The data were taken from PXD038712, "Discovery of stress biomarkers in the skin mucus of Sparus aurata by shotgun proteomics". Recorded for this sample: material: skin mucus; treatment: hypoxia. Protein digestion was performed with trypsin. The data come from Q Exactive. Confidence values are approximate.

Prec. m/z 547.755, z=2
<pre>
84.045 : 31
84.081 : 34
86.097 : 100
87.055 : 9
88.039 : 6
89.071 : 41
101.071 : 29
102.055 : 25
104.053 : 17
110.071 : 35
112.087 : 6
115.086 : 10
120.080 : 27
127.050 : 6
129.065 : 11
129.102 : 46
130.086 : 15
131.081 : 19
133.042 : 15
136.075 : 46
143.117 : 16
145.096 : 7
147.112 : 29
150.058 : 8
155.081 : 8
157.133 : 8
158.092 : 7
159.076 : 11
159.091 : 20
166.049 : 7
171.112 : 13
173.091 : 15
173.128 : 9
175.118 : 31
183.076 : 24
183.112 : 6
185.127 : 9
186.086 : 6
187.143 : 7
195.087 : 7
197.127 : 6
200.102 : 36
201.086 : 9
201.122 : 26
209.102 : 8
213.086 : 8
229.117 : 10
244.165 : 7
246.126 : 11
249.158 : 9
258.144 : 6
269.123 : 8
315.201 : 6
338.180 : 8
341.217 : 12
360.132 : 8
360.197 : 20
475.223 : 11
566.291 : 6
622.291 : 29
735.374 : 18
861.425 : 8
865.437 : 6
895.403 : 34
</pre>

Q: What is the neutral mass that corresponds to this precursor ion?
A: (m/z − 1.00728) × 2 = 1093.495 Da.

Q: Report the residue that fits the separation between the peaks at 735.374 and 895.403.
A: A gap of 160.029 fits cysteine (C) with carbamidomethylation, residue mass 160.031.

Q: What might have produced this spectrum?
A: AQC[Carbamidomethyl]LFDANR (99%)

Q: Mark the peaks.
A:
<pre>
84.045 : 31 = imm(Q-NH3)
84.081 : 34 = unknown
86.097 : 100 = imm(L/I)
87.055 : 9 = imm(N)
88.039 : 6 = imm(D)
89.071 : 41 = unknown
101.071 : 29 = imm(Q)
102.055 : 25 = unknown
104.053 : 17 = unknown
110.071 : 35 = unknown
112.087 : 6 = imm(R-NH3)
115.086 : 10 = unknown
120.080 : 27 = imm(F)
127.050 : 6 = unknown
129.065 : 11 = unknown
129.102 : 46 = unknown
130.086 : 15 = unknown
131.081 : 19 = unknown
133.042 : 15 = imm(C(cam))
136.075 : 46 = unknown
143.117 : 16 = unknown
145.096 : 7 = unknown
147.112 : 29 = unknown
150.058 : 8 = unknown
155.081 : 8 = unknown
157.133 : 8 = unknown
158.092 : 7 = y(1)-NH3
159.076 : 11 = unknown
159.091 : 20 = unknown
166.049 : 7 = unknown
171.112 : 13 = unknown
173.091 : 15 = unknown
173.128 : 9 = unknown
175.118 : 31 = y(1)
183.076 : 24 = b(2)-NH3
183.112 : 6 = unknown
185.127 : 9 = unknown
186.086 : 6 = unknown
187.143 : 7 = unknown
195.087 : 7 = unknown
197.127 : 6 = unknown
200.102 : 36 = b(2)
201.086 : 9 = unknown
201.122 : 26 = unknown
209.102 : 8 = unknown
213.086 : 8 = unknown
229.117 : 10 = unknown
244.165 : 7 = unknown
246.126 : 11 = unknown
249.158 : 9 = unknown
258.144 : 6 = unknown
269.123 : 8 = unknown
315.201 : 6 = unknown
338.180 : 8 = unknown
341.217 : 12 = unknown
360.132 : 8 = b(3)
360.197 : 20 = y(3)
475.223 : 11 = y(4)
566.291 : 6 = unknown
622.291 : 29 = y(5)
735.374 : 18 = y(6)
861.425 : 8 = unknown
865.437 : 6 = unknown
895.403 : 34 = y(7)
</pre>

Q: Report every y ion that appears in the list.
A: y1, y3, y4, y5, y6 and y7.

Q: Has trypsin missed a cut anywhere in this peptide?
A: None were missed.

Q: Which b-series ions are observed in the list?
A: b2 and b3.